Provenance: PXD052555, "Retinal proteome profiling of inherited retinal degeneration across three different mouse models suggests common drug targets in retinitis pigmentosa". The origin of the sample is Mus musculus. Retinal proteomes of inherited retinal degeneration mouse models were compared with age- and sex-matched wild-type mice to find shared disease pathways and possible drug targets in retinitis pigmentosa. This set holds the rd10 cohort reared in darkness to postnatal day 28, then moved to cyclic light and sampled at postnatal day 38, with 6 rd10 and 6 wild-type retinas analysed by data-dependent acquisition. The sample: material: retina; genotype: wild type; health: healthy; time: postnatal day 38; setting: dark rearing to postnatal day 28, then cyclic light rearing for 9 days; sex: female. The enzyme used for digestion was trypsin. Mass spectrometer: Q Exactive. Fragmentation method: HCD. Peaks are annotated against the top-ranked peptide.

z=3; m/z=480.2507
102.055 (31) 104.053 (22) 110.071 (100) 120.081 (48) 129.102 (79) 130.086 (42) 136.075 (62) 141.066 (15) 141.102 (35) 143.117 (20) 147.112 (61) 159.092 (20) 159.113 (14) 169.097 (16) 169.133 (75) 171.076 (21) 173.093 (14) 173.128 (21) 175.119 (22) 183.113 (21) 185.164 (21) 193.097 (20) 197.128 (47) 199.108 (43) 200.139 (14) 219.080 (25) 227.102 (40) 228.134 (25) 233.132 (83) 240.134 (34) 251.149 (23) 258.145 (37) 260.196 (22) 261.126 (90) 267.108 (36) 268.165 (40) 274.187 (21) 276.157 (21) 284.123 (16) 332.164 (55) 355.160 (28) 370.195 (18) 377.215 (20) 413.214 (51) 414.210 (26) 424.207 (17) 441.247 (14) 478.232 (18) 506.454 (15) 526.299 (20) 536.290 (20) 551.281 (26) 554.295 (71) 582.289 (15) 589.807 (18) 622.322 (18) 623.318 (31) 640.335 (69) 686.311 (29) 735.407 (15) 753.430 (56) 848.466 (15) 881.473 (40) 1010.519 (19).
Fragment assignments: y1 (147.112) | y2 (276.157) | y3 (413.214) | y4 (526.299) | y5 (640.335) | y6 (753.430) | y6++ (377.215) | y8 (881.473) | y8++ (441.247) | y9 (1010.519) | y10++ (554.295) | y11++ (589.807) | b2 (261.126) | b3 (332.164) | b7 (686.311) | b11++ (582.289) | y1-H2O (129.102) | y1-NH3 (130.086) | y2-H2O (258.145) | y5-H2O (622.322) | y5-NH3 (623.318) | y6-H2O (735.407) | b2-CH4SO (197.128) | b3-CH4SO (268.165) | b6-CH4SO (551.281) | a2 (233.132) | int. AP-CO (141.102) | int. AP (169.097) | int. PE-CO (199.108) | int. LN-CO (200.139) | int. PE (227.102) | int. LN (228.134) | int. IH (251.149) | int. HE (267.108) | int. PEG (284.123) | int. APEG (355.160) | immonium E (102.055) | immonium M (104.053) | immonium H (110.071)
Ranked matches:
  M(ox)LAPEGALNIHEK - very high
Modifications: oxidation on M1; Formula: C62H103N17O20S; Precursor error: +1.2 ppm; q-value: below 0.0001; From protein: Phosphatidylinositol transfer protein alpha isoform (Pitpna, P53810); Species: Mus musculus